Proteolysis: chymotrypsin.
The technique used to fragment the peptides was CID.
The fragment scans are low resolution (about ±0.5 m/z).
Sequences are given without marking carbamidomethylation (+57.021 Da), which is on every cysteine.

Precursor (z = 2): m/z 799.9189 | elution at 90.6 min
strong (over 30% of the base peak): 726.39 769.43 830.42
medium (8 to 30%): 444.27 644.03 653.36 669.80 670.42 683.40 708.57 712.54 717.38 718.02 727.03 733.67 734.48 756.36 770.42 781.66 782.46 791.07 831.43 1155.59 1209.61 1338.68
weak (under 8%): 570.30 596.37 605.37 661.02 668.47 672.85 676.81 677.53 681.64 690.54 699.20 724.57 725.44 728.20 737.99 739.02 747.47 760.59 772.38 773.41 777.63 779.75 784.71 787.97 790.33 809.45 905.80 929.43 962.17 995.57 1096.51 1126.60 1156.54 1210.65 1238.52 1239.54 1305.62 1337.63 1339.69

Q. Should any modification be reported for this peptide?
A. The answer is no.

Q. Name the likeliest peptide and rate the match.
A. SRSLPEVPETIELE
Confidence in the match: almost certain

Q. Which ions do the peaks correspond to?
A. 444.27 is b4, 653.36 is b6-NH3, 670.42 is b6, 726.39 is b13 2+, 756.36 is y13 2+, 769.43 is b7, 770.42 is b7 iso1, 791.07 is parent-H2O 2+, 830.42 is y7, 831.43 is y7 iso1, 929.43 is y8, 995.57 is b9, 1096.51 is b10, 1155.59 is y10, 1156.54 is y10 iso1, 1209.61 is b11, 1210.65 is b11 iso1, 1337.63 is y12-H2O, 1338.68 is b12, 1339.69 is b12 iso1

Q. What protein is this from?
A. Basement membrane-specific heparan sulfate proteoglycan core protein (HSPG2, P98160), residues 4220 to 4233.

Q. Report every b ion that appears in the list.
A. b4, b6, b7, b9, b10, b11, b12 and b13.

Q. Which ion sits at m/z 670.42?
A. m/z 670.42 corresponds to b6, i.e. the first 6 residues (SRSLPE), charge 1+.